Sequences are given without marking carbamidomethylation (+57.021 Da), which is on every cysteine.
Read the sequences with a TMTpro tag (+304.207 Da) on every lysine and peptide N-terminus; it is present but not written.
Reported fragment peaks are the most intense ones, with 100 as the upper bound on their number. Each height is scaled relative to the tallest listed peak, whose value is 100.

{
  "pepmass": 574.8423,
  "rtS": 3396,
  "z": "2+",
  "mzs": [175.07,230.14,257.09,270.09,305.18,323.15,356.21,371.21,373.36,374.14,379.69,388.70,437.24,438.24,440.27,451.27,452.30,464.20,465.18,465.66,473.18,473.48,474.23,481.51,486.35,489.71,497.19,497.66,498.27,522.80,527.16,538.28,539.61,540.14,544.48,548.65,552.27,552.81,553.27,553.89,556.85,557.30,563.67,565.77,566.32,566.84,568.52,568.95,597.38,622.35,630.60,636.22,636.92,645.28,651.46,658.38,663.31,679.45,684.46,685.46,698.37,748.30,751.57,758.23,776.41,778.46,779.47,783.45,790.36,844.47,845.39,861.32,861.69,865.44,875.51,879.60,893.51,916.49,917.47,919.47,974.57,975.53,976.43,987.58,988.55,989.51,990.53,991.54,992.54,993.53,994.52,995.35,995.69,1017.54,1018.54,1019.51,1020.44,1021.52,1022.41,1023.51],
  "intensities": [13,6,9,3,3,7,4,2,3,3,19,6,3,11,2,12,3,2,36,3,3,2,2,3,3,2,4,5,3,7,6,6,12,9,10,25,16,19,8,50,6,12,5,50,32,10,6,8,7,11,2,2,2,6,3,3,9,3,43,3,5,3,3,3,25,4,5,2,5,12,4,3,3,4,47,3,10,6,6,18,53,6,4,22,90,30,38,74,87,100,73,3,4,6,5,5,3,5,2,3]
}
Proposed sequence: CPTLVVR - 0.95
Modified residues: only the fixed ones; Calculated monoisotopic mass: 1147.6708 Da; Precursor error: -0.7 ppm; Share of listed intensity explained: 23%; Bond coverage: 5 of 6; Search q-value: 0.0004; Precursor neutral mass: 1147.670 Da
Assignments:
m/z 175.07: y1
m/z 257.09: y2-NH3
m/z 356.21: y3-NH3
m/z 373.36: y3
m/z 437.24: a1
m/z 465.18: b1
m/z 486.35: y4
m/z 565.77: precursor-H2O²⁺
m/z 645.28: b3-H2O
m/z 663.31: b3
m/z 684.46: y6
m/z 685.46: y6 isotope
m/z 776.41: b4
m/z 875.51: b5
m/z 974.57: b6
m/z 975.53: b6 isotope

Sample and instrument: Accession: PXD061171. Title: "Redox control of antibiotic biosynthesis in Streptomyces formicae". Origin (species): Streptomyces formicae. The sample: material: whole-cell biomass; medium: SFM agar; time: 5 days growth. Proteins were digested with trypsin. Recorded with CID fragmentation (instrument: Orbitrap Eclipse). Fragment tolerance: 0.5 m/z.